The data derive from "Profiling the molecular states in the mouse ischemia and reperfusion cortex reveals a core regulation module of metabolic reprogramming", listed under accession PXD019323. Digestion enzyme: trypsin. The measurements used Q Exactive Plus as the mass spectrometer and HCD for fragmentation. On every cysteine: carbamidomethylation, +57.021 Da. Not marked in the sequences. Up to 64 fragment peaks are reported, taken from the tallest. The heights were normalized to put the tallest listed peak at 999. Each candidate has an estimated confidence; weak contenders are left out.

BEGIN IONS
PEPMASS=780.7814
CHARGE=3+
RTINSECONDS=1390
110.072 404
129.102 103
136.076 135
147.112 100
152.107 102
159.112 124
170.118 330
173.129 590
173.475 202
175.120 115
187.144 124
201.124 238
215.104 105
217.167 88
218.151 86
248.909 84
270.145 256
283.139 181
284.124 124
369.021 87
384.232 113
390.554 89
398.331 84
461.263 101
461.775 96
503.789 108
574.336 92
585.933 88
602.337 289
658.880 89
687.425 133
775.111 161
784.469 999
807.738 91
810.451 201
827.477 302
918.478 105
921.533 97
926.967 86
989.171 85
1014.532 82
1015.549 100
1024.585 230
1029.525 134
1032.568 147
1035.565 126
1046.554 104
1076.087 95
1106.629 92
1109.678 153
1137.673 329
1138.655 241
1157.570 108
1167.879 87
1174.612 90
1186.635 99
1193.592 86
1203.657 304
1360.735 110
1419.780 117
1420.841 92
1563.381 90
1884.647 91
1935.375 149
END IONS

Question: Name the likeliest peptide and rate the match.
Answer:
1) QVRPVTEK[+86.0368]LPANHPLLTGQR (prob. 90%)

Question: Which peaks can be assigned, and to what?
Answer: 175.120 is y1, 574.336 is y5, 687.425 is y6, 784.469 is y7, 921.533 is y8, 461.263 is y8^2, 1035.565 is y9, 1203.657 is y11, 602.337 is y11^2, 658.880 is y12^2, 1106.629 is y19^2, 384.232 is b3, 810.451 is b7, 1024.585 is b8, 1137.673 is b9, 1419.780 is b12, 1186.635 is y11-NH3, 503.789 is b8-H2O^2, 1109.678 is a9, 775.111 is p-NH3^3, 173.129 is int. VT-CO, 201.124 is int. VT, 283.139 is int. PAN, 110.072 is imm. H

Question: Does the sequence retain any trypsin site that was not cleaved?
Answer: No missed sites.

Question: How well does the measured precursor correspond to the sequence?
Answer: The expected m/z is 780.7764, making the error +6.4 ppm.

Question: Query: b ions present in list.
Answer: b3, b7, b8, b9 and b12.

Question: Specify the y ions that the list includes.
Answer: y1, y5, y6, y7, y8, y9, y11, y12 and y19.